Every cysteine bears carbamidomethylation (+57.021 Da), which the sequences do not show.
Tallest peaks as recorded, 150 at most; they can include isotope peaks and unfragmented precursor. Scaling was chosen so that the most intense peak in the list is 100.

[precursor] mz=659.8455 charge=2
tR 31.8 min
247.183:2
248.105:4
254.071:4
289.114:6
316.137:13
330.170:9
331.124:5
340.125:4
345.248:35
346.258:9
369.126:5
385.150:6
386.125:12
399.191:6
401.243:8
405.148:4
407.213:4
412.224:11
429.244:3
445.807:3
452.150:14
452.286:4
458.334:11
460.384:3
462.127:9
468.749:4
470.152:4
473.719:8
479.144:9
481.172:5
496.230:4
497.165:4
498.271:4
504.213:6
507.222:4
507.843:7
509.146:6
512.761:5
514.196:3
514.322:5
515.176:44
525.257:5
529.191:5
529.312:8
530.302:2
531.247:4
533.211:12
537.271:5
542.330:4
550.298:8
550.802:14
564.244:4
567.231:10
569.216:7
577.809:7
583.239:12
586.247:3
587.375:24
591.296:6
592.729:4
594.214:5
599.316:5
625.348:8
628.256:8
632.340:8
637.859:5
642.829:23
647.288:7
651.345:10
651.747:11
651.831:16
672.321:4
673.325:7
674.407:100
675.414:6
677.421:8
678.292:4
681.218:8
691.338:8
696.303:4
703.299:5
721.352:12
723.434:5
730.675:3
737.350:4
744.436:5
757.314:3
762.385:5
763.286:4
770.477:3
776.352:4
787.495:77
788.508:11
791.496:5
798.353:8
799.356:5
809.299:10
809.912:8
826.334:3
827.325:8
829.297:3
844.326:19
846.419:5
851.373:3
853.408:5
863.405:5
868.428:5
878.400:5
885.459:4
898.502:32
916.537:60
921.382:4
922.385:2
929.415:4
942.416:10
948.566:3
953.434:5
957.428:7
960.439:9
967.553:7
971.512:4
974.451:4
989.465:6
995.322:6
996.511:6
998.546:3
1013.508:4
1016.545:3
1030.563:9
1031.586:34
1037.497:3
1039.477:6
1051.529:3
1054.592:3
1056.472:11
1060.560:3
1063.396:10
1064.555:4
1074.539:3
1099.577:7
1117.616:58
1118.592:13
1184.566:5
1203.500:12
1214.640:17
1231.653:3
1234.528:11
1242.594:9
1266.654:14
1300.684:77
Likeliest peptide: SNSNELSEIVVK
Assignment confidence: almost certain, 99%
Molecular formula: C55H95N15O22; Calculated mass: 1317.6776 Da; Precursor mass error: -0.9 ppm; Share of listed intensity explained: 39%; Observed mass: 1317.676 Da; Order taken from the database: V10-K12
What each peak is:
345.248 y3
458.334 y4
587.375 y5
674.407 y6
787.495 y7
916.537 y8
1030.563 y9
1117.616 y10
1231.653 y11
289.114 b3
974.451 b9
770.477 y7-NH3
1099.577 y10-H2O
550.298 y10-H2O 2+
550.802 y10-NH3 2+
1214.640 y11-NH3
385.150 b4-H2O
386.125 b4-NH3
514.196 b5-H2O
515.176 b5-NH3
628.256 b6-NH3
844.326 b8-NH3
957.428 b9-NH3
1056.472 b10-NH3
651.345 precursor-NH3 2+
331.124 int(SNE)
675.414 y6 13C

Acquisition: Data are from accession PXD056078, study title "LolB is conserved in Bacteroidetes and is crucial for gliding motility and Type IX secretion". This one is from Flavobacterium johnsoniae. Cleavage enzyme: trypsin. The data come from timsTOF Pro.